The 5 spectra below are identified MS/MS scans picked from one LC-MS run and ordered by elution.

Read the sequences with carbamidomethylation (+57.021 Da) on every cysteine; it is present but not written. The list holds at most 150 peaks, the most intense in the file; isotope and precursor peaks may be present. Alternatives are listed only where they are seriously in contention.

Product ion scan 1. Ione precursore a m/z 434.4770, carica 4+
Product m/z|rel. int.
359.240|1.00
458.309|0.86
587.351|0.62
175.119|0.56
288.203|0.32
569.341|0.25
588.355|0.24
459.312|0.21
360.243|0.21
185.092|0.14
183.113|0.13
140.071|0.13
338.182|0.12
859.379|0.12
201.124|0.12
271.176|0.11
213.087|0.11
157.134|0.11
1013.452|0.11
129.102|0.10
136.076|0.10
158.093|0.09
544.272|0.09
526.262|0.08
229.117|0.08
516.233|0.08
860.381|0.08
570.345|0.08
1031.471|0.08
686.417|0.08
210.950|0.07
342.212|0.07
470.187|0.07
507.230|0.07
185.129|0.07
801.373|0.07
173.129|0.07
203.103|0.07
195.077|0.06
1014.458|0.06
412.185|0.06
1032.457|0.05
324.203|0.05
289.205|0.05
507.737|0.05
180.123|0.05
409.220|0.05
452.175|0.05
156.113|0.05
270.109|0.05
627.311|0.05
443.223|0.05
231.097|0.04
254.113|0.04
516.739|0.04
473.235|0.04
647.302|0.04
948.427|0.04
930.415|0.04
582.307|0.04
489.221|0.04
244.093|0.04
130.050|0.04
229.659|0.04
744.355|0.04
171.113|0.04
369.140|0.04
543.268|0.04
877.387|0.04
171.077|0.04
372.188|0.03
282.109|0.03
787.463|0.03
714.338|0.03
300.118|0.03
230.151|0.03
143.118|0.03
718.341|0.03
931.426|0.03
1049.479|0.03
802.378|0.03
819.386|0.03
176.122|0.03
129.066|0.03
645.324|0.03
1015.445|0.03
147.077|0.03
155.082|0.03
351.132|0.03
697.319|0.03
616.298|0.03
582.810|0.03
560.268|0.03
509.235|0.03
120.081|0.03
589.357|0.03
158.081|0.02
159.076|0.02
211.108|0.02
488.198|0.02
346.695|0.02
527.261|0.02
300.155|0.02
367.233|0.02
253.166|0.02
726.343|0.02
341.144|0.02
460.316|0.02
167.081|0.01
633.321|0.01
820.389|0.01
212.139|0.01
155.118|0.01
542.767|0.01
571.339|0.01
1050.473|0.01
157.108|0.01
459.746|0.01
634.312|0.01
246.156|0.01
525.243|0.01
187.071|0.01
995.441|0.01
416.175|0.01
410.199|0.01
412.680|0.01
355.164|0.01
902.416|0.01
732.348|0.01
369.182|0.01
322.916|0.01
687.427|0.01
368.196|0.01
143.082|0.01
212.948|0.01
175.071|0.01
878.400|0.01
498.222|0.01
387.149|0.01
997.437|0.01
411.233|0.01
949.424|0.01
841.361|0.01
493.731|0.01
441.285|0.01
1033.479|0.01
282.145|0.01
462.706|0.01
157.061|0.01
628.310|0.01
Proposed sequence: ETSSTKQDATVEVAIR - 0.99
Precursor error: -0.4 ppm
Explained intensity: 71%
Protein's organism: Mycobacterium tuberculosis
Residues whose order the peaks leave open: E1-T2, S3-D8
Labelled peaks: int(VA-CO) (143.118), int(SS-CO) (147.077), int(SS-H2O) (157.061), y1-H2O+ (157.108), int(AI-CO) (157.134), y1-NH3+ (158.093), int(DA-CO) (159.076), int(VA) (171.113), int(TV-CO) (173.129), int(SS) (175.071), y1+ (175.119), y1+ isotope (176.122), y3++ (180.123), int(TV-H2O) (183.113), int(AI) (185.129), int(DA) (187.071), int(TV) (201.124), a2+ (203.103), int(VE-H2O) (211.108), int(TK-H2O) (212.139), b2-H2O+ (213.087), int(VE) (229.117), y4++ (229.659), int(TK) (230.151), b2+ (231.097), int(QD) (244.093), y2-NH3+ (271.176), int(EVA-H2O) (282.145), y2+ (288.203), y2+ isotope (289.205), b3-H2O+ (300.118), int(EVA) (300.155), y3-NH3+ (342.212), y3+ (359.240), y3+ isotope (360.243), int(KQD) (372.188), b4-H2O+ (387.149), int(QDAT) (416.175), y4-NH3+ (441.285), int(KQDA) (443.223), y4+ (458.309), y4+ isotope (459.312), y4+ 2nd isotope (460.316), int(TKQD) (473.235), b5-H2O+ (488.198), b10-H2O++ (516.233), b10-H2O++ isotope (516.739), b10++ (525.243), y5-H2O+ (569.341), y5-H2O+ isotope (570.345), y5-H2O+ 2nd isotope (571.339), y5+ (587.351), y5+ isotope (588.355), y5+ 2nd isotope (589.357), b6-H2O+ (616.298), y6+ (686.417), y6+ isotope (687.427), b7-H2O+ (744.355), y7+ (787.463), b8-H2O+ (859.379), b8-H2O+ isotope (860.381), b8+ (877.387), b8+ isotope (878.400), b9-H2O+ (930.415), b9-H2O+ isotope (931.426), b9+ (948.427), b9+ isotope (949.424), b10-H2O+ (1031.471), b10-NH3+ (1032.457), b10+ (1049.479), b10+ isotope (1050.473)

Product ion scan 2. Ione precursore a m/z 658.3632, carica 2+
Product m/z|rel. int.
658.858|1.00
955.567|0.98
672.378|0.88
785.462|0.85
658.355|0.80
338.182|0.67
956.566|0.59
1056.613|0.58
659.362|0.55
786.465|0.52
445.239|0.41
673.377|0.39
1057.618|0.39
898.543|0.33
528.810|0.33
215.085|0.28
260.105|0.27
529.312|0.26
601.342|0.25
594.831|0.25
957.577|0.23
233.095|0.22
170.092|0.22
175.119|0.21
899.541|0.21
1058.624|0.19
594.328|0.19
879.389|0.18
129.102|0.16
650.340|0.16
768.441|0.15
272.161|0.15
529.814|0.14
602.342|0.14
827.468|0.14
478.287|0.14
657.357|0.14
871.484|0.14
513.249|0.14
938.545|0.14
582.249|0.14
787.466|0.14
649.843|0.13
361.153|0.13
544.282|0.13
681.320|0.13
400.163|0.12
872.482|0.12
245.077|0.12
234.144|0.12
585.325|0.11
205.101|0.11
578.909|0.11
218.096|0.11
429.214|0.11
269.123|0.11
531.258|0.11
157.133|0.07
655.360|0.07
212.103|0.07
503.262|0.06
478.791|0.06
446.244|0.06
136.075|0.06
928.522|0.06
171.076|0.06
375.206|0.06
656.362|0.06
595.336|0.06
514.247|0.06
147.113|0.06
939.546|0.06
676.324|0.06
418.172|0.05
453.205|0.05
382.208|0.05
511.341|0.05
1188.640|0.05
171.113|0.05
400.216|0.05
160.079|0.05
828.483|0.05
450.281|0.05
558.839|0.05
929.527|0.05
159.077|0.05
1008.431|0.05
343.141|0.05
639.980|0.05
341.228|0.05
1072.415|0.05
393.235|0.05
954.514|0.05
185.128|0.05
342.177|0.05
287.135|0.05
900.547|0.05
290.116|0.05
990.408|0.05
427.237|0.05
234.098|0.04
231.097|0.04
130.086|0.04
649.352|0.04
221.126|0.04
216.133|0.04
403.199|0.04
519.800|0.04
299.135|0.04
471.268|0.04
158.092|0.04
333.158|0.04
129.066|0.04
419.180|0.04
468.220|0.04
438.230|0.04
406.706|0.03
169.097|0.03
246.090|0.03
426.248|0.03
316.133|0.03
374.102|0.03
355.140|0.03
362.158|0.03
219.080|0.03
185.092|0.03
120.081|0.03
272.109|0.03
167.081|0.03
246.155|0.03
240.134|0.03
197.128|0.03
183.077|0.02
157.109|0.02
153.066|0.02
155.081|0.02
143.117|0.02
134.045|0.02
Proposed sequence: GAMTGLLARPNSK - 0.99
Precursor error: +3.1 ppm
Explained intensity: 76%
Protein's organism: Mycobacterium tuberculosis
Residues whose order the peaks leave open: G1-A2, P10-N11
Labelled peaks: b2+ (129.066), y1-H2O+ (129.102), y1-NH3+ (130.086), int(GL-CO) (143.117), y1+ (147.113), int(LA-CO) (157.133), int(TG) (159.077), int(GL) (171.113), int(LA) (185.128), int(MT-CO) (205.101), int(PN) (212.103), int(MT-H2O) (215.085), y2-H2O+ (216.133), int(MT) (233.095), int(MT) isotope (234.098), y2+ (234.144), b3+ (260.105), int(MTG-H2O) (272.109), int(TGL) (272.161), int(MTG) (290.116), int(PNS) (299.135), a4+ (333.158), int(LAR) (341.228), b4-H2O+ (343.141), b4+ (361.153), b4+ isotope (362.158), y7++ (393.235), b5-H2O+ (400.163), int(MTGL) (403.199), b5+ (418.172), y4+ (445.239), y4+ isotope (446.244), y9++ (478.287), y9++ isotope (478.791), a6+ (503.262), b6-H2O+ (513.249), b6-H2O+ isotope (514.247), y10-H2O++ (519.800), y10++ (528.810), y10++ isotope (529.312), y10++ 2nd isotope (529.814), b6+ (531.258), y11++ (594.328), y11++ isotope (594.831), y11++ 2nd isotope (595.336), y5+ (601.342), y5+ isotope (602.342), precursor-H2O++ (649.352), precursor-NH3++ (649.843), precursor-NH3++ isotope (650.340), precursor++ (658.355), precursor++ isotope (658.858), precursor++ 2nd isotope (659.362), y6+ (672.378), y6+ isotope (673.377), y7-NH3+ (768.441), y7+ (785.462), y7+ isotope (786.465), y7+ 2nd isotope (787.466), b9+ (871.484), b9+ isotope (872.482), y8+ (898.543), y8+ isotope (899.541), y8+ 2nd isotope (900.547), y9-NH3+ (938.545), y9-NH3+ isotope (939.546), y9+ (955.567), y9+ isotope (956.566), y9+ 2nd isotope (957.577), y10+ (1056.613), y10+ isotope (1057.618), y10+ 2nd isotope (1058.624)

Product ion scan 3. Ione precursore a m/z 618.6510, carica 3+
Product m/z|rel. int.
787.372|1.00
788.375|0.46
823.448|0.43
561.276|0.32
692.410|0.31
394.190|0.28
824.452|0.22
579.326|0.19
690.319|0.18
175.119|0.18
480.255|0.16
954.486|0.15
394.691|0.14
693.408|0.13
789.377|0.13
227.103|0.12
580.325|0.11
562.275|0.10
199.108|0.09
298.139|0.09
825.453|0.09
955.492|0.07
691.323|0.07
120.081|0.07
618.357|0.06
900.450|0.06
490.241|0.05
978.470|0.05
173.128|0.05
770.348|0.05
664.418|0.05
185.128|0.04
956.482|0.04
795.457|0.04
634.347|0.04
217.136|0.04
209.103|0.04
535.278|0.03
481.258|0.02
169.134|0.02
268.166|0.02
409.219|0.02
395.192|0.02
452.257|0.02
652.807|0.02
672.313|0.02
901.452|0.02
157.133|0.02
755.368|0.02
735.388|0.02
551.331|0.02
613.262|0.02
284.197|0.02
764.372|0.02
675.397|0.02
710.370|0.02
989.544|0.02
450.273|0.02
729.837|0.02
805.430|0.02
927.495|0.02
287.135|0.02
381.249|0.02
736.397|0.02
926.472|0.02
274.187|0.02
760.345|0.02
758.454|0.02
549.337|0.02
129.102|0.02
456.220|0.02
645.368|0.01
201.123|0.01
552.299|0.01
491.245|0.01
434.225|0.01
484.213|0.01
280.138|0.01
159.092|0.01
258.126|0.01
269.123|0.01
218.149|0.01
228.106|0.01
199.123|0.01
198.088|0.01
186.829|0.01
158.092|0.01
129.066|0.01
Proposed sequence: SLAHAVLMMIPEAWER - 0.99
Precursor error: -0.9 ppm
Explained intensity: 88%
Protein's organism: Mycobacterium tuberculosis
Residues whose order the peaks leave open: S1-L2, A3-H4, W14-E15
Labelled peaks: int(LA-CO) (157.133), y1-NH3+ (158.092), imm(W) (159.092), a2+ (173.128), y1+ (175.119), int(LA) (185.128), int(PE-CO) (199.108), b2+ (201.123), int(AH) (209.103), int(PE) (227.103), int(PE) isotope (228.106), int(AW) (258.126), int(AHA) (280.138), int(AVL) (284.197), y2-NH3+ (287.135), int(PEA) (298.139), y6++ (394.190), y6++ isotope (394.691), y6++ 2nd isotope (395.192), b4+ (409.219), a5+ (452.257), b5+ (480.255), b5+ isotope (481.258), int(PEAW) (484.213), y3+ (490.241), y3+ isotope (491.245), a6+ (551.331), y4+ (561.276), y4+ isotope (562.275), b6+ (579.326), b6+ isotope (580.325), int(PEAWE) (613.262), a7+ (664.418), y5-H2O+ (672.313), y5+ (690.319), y5+ isotope (691.323), b7+ (692.410), b7+ isotope (693.408), y6-NH3+ (770.348), y6+ (787.372), y6+ isotope (788.375), y6+ 2nd isotope (789.377), a8+ (795.457), b8-H2O+ (805.430), b8+ (823.448), b8+ isotope (824.452), b8+ 2nd isotope (825.453), y7+ (900.450), y7+ isotope (901.452), b9+ (954.486), b9+ isotope (955.492), b9+ 2nd isotope (956.482)

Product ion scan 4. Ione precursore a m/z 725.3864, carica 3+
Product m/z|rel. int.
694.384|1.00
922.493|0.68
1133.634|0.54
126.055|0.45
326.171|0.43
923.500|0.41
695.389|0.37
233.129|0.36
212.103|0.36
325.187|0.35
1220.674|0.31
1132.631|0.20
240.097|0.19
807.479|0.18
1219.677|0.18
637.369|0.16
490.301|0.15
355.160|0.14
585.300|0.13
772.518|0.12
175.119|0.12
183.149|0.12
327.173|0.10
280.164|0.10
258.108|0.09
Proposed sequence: (+42.01)-TNPYPNLLSPLDLGFTTLR - 0.99
Precursor error: -2.1 ppm
Explained intensity: 72%
Residues whose order the peaks leave open: T1-N2, Y4-L8, P10-L11, T16-L18
Labelled peaks: y1+ (175.119), int(NP) (212.103), b2-H2O+ (240.097), b2+ (258.108), int(PNL) (325.187), int(PLD) (326.171), int(PLD) isotope (327.173), b3+ (355.160), y4+ (490.301), int(PYPNL) (585.300), y5+ (637.369), y6+ (694.384), y6+ isotope (695.389), y7+ (807.479), y8+ (922.493), y8+ isotope (923.500), y10+ (1132.631), y11+ (1219.677)

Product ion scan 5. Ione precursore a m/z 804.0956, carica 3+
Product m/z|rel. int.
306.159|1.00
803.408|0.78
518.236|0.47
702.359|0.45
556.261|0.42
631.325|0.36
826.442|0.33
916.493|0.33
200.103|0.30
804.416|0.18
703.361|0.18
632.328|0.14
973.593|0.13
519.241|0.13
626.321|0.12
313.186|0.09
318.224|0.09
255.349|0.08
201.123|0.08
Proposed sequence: AQLGAGQSIPTLEDLLTALPDMR - 0.90
Precursor error: +3.2 ppm
Explained intensity: 78%
Protein's organism: Mycobacterium tuberculosis
Residues whose order the peaks leave open: A1-Q2, G4-Q7, S8-I9, P10-L15, L16-T17, P20-D21, M22-R23
Labelled peaks: b2+ (200.103), int(SI) (201.123), y2+ (306.159), b3+ (313.186), y4+ (518.236), y4+ isotope (519.241), int(PTLED) (556.261), b7+ (626.321), y5+ (631.325), y5+ isotope (632.328), y6+ (702.359), y6+ isotope (703.361), b9+ (826.442), y8+ (916.493)

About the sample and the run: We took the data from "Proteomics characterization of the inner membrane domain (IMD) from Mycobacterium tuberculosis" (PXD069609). organism=Mycobacterium tuberculosis TBR27. The sample was digested using trypsin. Which instrument? Q Exactive.